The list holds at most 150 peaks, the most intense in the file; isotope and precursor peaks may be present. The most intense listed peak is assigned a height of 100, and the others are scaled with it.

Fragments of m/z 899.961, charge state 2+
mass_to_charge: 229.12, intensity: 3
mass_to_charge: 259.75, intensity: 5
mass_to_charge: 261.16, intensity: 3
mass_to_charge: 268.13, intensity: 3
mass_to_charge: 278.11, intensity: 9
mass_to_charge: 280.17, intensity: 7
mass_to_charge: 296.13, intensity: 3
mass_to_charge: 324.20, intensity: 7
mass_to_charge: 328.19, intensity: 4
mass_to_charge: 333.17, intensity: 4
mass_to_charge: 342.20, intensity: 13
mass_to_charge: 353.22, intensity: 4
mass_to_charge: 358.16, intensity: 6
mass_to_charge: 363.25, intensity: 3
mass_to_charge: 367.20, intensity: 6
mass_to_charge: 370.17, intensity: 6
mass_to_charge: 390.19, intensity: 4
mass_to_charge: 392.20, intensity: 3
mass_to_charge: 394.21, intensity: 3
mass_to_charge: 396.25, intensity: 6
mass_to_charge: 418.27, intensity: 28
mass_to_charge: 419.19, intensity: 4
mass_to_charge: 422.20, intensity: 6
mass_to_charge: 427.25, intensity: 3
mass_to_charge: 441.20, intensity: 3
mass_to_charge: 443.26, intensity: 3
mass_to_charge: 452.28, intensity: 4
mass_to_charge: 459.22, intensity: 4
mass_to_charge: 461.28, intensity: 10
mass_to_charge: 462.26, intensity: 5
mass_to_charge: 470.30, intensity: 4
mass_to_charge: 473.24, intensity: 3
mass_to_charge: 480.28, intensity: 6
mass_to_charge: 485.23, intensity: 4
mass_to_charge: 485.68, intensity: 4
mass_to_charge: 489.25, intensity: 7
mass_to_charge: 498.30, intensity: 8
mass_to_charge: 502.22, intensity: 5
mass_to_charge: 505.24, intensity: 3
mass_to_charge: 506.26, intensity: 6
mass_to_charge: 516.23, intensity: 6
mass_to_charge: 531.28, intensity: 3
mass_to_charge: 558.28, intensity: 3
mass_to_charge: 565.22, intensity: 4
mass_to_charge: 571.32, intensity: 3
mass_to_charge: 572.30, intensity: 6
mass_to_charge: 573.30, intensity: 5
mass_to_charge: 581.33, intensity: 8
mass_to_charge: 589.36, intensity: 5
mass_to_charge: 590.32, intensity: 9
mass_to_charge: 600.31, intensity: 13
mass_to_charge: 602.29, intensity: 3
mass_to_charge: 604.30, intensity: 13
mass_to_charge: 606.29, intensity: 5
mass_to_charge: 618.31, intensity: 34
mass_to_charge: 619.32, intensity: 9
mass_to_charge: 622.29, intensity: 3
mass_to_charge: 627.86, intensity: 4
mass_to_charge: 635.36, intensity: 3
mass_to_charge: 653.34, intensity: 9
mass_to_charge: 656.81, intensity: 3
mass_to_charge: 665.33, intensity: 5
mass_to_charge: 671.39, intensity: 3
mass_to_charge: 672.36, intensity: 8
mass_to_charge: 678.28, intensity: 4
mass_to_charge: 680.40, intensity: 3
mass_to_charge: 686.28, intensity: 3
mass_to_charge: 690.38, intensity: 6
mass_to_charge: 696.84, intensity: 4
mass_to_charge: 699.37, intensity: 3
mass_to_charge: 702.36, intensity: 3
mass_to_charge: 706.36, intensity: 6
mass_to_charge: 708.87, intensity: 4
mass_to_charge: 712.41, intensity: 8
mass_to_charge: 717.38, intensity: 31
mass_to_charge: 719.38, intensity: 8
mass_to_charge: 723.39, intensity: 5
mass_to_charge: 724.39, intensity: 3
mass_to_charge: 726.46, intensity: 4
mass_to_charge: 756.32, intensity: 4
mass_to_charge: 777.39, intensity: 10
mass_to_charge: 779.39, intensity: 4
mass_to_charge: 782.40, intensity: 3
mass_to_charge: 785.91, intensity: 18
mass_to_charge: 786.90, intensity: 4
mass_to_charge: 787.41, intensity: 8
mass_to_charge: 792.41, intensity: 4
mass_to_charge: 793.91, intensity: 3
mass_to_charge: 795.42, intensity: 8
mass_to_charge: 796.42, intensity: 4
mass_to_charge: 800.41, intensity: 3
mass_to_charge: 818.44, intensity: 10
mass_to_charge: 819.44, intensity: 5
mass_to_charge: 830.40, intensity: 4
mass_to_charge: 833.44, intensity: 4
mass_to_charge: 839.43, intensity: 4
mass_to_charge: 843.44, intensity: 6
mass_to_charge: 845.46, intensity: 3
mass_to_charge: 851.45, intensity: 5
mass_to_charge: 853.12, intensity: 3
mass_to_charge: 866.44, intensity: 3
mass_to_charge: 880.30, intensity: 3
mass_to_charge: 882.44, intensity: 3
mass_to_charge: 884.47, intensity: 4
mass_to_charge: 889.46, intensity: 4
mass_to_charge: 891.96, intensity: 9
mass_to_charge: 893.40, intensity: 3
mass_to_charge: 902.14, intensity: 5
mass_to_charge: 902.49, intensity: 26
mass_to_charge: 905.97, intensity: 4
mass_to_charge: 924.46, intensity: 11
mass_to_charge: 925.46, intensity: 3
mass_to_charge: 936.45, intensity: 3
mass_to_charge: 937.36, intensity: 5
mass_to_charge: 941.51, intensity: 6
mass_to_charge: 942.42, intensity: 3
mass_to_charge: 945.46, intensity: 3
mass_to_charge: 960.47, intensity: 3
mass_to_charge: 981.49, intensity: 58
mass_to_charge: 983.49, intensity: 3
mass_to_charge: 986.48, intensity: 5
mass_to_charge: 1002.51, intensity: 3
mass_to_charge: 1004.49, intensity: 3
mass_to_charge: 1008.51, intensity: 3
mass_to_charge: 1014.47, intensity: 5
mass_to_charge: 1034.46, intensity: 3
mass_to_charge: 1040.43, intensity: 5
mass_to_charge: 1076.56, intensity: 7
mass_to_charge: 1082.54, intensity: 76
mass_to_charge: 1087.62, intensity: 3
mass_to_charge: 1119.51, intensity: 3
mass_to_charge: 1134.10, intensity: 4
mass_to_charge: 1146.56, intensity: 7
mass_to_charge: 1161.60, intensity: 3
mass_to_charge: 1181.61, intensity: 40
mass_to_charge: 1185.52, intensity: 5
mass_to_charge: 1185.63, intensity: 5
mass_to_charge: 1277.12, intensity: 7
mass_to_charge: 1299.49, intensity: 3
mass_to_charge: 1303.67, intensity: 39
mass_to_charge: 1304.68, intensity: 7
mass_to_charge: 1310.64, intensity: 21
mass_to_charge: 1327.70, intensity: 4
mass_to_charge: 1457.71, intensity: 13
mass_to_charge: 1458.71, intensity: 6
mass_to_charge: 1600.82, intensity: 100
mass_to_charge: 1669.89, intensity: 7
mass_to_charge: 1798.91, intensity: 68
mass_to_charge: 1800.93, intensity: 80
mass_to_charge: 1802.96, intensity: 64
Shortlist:
  EVIFEVTGEDVYGTLK	0.99
Mods: none
Theoretical neutral mass: 1797.9036 Da
Backbone bonds with an ion: 12 of 15
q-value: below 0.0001
From protein: Peptide chain release factor 1 (prfA, A5FHI8)
Taxon: Flavobacterium johnsoniae
Observed mass: 1797.907 Da
Stretches of unproven order: G13-K16
Matched peaks: 418.27 (y4), 581.33 (y5), 680.40 (y6), 795.42 (y7), 924.46 (y8), 981.49 (y9), 1082.54 (y10), 1181.61 (y11), 1310.64 (y12), 1457.71 (y13), 785.91 (y14²⁺), 1669.89 (y15), 229.12 (b2), 342.20 (b3), 618.31 (b5), 717.38 (b6), 818.44 (b7), 1004.49 (b9), 1119.51 (b10), 777.39 (y14-NH3²⁺), 324.20 (b3-H2O), 600.31 (b5-H2O), 699.37 (b6-H2O), 800.41 (b7-H2O), 986.48 (b9-H2O), 590.32 (a5), 1798.91 (precursor), 619.32 (b5 iso1), 796.42 (y7 iso1), 819.44 (b7 iso1), 925.46 (y8 iso1), 1458.71 (y13 iso1)

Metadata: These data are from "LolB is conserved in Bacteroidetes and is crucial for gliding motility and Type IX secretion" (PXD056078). Derived from Flavobacterium johnsoniae. enzyme=trypsin. Instrument = timsTOF Pro.